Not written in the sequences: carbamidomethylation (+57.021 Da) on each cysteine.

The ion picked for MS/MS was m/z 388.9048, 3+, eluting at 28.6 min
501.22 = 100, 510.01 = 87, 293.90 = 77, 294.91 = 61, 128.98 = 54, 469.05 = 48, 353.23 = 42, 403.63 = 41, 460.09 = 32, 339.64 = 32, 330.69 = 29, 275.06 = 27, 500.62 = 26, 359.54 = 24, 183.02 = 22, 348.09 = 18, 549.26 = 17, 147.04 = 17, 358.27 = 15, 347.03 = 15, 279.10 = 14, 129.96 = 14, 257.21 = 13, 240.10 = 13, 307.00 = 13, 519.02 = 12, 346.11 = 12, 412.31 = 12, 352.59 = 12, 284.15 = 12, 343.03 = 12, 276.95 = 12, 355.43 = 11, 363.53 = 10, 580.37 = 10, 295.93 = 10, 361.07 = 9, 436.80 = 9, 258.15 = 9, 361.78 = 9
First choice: EVLKKYEKK
Certainty: 0.99
Elemental formula: C54H93N13O15; Explained intensity: 21%; Bond coverage: 5 of 8; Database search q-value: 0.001; From protein: Inosine-5'-monophosphate dehydrogenase (gua1, O14344); Position in protein: 12-20; Species: Schizosaccharomyces pombe; Observed mass: 1163.693 Da; Order not shown by the fragments: E1-V2, Y6-E7
Peak assignments: y1 147.04, y2 275.06, y4²⁺ 284.15, y6²⁺ 412.31, y7²⁺ 469.05, b8²⁺ 510.01, y2-H2O 257.21

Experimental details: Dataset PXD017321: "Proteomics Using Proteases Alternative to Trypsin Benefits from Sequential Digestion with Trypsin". The sample was obtained from Schizosaccharomyces pombe OY26. Conditions of this sample: strain: oy26; material: whole cell lysate; extract: in-gel digest with AspN. The protease used was Asp-N. Run on LTQ Orbitrap Elite, fragmented with CID. The fragment scans are low resolution (about ±0.5 m/z).